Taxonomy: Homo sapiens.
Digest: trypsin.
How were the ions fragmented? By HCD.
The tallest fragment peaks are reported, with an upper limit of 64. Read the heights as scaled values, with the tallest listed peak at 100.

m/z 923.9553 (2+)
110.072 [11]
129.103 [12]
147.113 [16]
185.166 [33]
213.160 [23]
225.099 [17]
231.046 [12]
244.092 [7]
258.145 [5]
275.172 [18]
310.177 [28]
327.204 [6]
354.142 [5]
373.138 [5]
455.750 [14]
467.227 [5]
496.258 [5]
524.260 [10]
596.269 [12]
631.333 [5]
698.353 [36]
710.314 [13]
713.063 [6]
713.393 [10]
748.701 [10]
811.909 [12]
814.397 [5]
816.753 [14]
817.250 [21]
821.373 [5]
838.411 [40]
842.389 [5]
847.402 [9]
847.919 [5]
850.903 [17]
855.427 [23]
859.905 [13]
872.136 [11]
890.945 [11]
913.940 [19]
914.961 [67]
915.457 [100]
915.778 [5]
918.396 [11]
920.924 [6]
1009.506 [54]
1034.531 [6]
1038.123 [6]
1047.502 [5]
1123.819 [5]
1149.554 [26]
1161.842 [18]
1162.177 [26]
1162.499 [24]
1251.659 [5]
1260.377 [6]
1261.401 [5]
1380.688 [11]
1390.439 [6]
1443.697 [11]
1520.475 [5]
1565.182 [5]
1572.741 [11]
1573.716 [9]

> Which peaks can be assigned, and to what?
110.072 H immonium
129.103 y_1-H2O
147.113 y_1
225.099 b_2
244.092 internal-EN
258.145 y_2-NH3
275.172 y_2
354.142 b_3
467.227 b_4
596.269 b_5
698.353 y_5
710.314 b_6
811.909 y_13++
838.411 b_7
842.389 b_14-NH3++
850.903 b_14++
855.427 y_14++
1009.506 y_8
1034.531 b_9
1149.554 b_10
1380.688 y_11
1443.697 b_12
1572.741 b_13

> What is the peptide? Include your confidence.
{"HSELENKPVDFFEQK": "99%"}

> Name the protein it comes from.
Zinc finger MYM-type protein 6 (ZMYM6, O95789), residues 793 to 807.